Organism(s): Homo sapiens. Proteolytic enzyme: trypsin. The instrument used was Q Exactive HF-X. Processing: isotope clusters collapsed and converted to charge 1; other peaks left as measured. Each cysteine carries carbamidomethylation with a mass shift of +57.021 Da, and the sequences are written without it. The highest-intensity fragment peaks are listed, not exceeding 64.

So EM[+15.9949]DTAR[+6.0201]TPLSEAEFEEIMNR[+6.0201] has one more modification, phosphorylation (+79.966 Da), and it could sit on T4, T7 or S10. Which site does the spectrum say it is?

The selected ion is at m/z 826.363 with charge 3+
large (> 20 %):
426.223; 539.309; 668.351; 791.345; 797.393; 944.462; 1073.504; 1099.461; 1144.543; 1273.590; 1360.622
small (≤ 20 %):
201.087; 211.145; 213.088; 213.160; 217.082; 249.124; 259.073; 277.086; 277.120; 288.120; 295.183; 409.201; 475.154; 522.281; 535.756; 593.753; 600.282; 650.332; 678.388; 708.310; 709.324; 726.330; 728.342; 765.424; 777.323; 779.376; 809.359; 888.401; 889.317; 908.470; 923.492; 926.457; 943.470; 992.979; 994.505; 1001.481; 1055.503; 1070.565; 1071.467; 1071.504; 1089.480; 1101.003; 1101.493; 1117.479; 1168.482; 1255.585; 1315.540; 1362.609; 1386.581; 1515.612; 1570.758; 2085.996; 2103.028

Modification site T7, peptide EM[+15.9949]DTAR[+6.0201]T[+79.9663]PLSEAEFEEIMNR[+6.0201]. Fits T7, not T4: b6 at 726.330 and y16++ at 992.979. With the modification on T7 there is a fit to b9 at 1117.479, y11 at 1360.622 and y13 at 1570.758; with it on S10 there is not.

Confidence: 95%
What each peak is:
* 944.462 = y7
* 797.393 = y6
* 1073.504 = y8
* 668.351 = y5
* 1360.622 = y11
* 1144.543 = y9
* 539.309 = y4
* 426.223 = y3
* 1099.461 = b9-H2O
* 1273.590 = y10
* 2103.028 = y18-H3PO4
* 889.317 = b7-H2O
* 1055.503 = y8-H2O
* 259.073 = b2-H2O
* 1089.480 = a9
* 809.359 = b7-H3PO4
* 295.183 = y2
* 277.120 = int EF
* 1515.612 = b13-H2O
* 201.087 = int EA
* 779.376 = y6-H2O
* 1386.581 = b12-H2O
* 217.082 = int DT
* 2085.996 = y17
* 288.120 = int DTA
* 1117.479 = b9
* 475.154 = b4-H2O
* 249.124 = int EF-CO
* 908.470 = y15-H3PO4++
* 1315.540 = b11-H2O
* 593.753 = b10-H2O++
* 1570.758 = y13
* 1101.003 = y18++
* 522.281 = y4-NH3
* 728.342 = y12-H2O++
* 213.088 = b2-CH4SO
* 708.310 = b6-H2O
* 1255.585 = y10-H2O
* 650.332 = y5-H2O
* 992.979 = y16++
* 726.330 = b6
* 926.457 = y7-H2O
* 211.145 = int PL
* 277.086 = b2
* 409.201 = y3-NH3
* 994.505 = y17-H3PO4++